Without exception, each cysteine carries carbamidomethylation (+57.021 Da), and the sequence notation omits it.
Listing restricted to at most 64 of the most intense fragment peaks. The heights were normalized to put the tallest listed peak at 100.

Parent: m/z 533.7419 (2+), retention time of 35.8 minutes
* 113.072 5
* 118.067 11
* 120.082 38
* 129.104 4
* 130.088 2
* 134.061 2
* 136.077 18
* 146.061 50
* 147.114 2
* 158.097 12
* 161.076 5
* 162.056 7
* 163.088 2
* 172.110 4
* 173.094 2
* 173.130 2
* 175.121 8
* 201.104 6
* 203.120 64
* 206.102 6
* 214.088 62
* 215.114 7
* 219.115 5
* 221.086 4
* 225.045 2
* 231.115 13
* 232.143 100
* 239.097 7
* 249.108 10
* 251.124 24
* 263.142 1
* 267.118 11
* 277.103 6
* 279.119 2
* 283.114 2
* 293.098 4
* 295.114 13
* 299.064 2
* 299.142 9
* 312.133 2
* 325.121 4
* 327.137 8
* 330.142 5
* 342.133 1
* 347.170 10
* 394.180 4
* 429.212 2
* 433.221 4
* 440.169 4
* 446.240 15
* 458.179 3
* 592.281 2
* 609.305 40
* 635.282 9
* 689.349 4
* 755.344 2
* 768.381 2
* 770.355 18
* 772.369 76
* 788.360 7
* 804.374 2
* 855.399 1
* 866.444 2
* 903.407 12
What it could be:
1. FM(+15.99)YYVDGR, 0.99
Formula: C49H67N11O14S
Precursor error: +9.6 ppm
Share of listed intensity explained: 51%
Cleavages seen: 6 of 7
Protein: Toll/interleukin-1 receptor domain-containing adapter protein (TIRAP, P58753)
Location: 193-200
Observed mass: 1065.469 Da
Order not fixed by the main ion series: F1-M2
Peak labels: 120.082 imm(F), 136.077 imm(Y), 175.121 y1, 215.114 y2-NH3, 231.115 b2-CH4SO, 232.143 y2, 263.142 internal-YV, 267.118 a2, 277.103 b2-H2O, 295.114 b2, 299.142 internal-YY-CO, 327.137 internal-YY, 330.142 y3-NH3, 347.170 y3, 394.180 b3-CH4SO, 429.212 y4-NH3, 440.169 b3-H2O, 446.240 y4, 458.179 b3, 592.281 y5-NH3, 609.305 y5, 755.344 y6-NH3, 772.369 y6

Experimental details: The specimen is from Homo sapiens. Proteins were cut into peptides with trypsin. Spectra were acquired by HCD fragmentation.